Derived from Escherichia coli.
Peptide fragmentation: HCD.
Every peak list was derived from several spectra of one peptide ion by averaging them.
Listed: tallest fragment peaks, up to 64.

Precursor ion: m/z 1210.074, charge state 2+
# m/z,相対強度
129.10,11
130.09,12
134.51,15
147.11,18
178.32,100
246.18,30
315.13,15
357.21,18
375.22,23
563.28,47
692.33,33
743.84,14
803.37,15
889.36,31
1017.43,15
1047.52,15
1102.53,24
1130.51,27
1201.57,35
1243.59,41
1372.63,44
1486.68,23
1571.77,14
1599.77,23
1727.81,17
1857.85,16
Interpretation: SENSAERDQLLENLQEGMEVK (confident, 99%)
Modified residues: none; Elemental formula: C98H163N29O40S
Peak annotations: {"y1": 147.11, "y2": 246.18, "y3": 375.22, "y5": 563.28, "y6": 692.33, "y9": 1047.52, "b8": 889.36, "b9": 1017.43, "b10": 1130.51, "b11": 1243.59, "b12": 1372.63, "b13": 1486.68, "b13(2+)": 743.84, "b14": 1599.77, "b15": 1727.81, "y1-H2O": 129.10, "y1-NH3": 130.09, "y3-H2O": 357.21, "y7-NH3": 803.37, "a14": 1571.77, "p-NH3(2+)": 1201.57, "int(QEG)": 315.13}